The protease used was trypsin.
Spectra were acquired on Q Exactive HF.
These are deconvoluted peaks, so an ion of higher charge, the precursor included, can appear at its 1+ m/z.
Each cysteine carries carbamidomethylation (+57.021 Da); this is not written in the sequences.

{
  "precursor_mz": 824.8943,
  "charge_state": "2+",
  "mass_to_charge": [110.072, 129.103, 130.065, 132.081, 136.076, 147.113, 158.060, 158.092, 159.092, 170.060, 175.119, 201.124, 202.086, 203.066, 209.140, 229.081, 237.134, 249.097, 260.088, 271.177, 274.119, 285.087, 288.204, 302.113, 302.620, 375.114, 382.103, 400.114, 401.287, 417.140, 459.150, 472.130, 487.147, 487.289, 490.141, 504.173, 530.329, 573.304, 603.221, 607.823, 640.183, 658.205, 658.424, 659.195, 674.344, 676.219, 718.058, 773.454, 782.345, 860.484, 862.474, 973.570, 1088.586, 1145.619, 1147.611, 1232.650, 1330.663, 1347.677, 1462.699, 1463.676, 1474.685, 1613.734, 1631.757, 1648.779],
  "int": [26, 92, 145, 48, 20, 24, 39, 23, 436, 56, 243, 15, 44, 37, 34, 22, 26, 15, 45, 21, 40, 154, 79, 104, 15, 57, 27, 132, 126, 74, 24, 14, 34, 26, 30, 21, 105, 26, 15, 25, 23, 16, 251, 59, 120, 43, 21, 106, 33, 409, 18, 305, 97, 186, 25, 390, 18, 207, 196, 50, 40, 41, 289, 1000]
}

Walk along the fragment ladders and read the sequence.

Since the precursor at m/z 824.8943 has charge 2+, its neutral mass is 1647.774 Da.

y series, read from the C-terminus, beginning at water plus a proton (19.018):
y1 175.119: +156.101 = R
y2 288.204: +113.085 = L/I
y3 401.287: +113.083 = L/I
y4 530.329: +129.042 = E
y5 658.424: +128.095 = K
y6 773.454: +115.030 = D
y7 860.484: +87.030 = S
y8 973.570: +113.086 = L/I
y9 1088.586: +115.016 = D
y10 1145.619: +57.033 = G
y11 1232.650: +87.031 = S
y12 1347.677: +115.027 = D
y13 1462.699: +115.022 = D
From the end of the y ladder to the whole peptide (MH+): 186.08 = W

Beginning at a proton (1.007), read the b ions from the N-terminus:
b2 302.113: +301.106 = a gap, perhaps D + W
b3 417.140: +115.027 = D
b4 504.173: +87.033 = S
b6 676.219: +172.046 = a gap, perhaps D + G
b(n) 1474.685: +798.466 = a gap, not read here
End of the b ladder to MH+ - H2O: 156.09 = R

Result: WDDSGDLSDKEIIR, 1647.774 Da (calculated). These steps cannot tell L from I.

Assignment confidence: confident
Fragment assignments: {"y1-NH3": 158.092, "imm. W": 159.092, "y1": 175.119, "internal-LS": 201.124, "internal-DS": 203.066, "internal-DSG": 260.088, "y2-NH3": 271.177, "a2": 274.119, "y2": 288.204, "b2": 302.113, "internal-DDSG": 375.114, "y3": 401.287, "b3": 417.140, "y8²⁺": 487.289, "b4": 504.173, "y4": 530.329, "y11-H2O²⁺": 607.823, "b6-H2O": 658.205, "y5": 658.424, "y12²⁺": 674.344, "b6": 676.219, "y6": 773.454, "y7": 860.484, "y8": 973.570, "y9": 1088.586, "y10": 1145.619, "y11": 1232.650, "y12-NH3": 1330.663, "y12": 1347.677, "y13": 1462.699, "b13": 1474.685, "prec": 1648.779}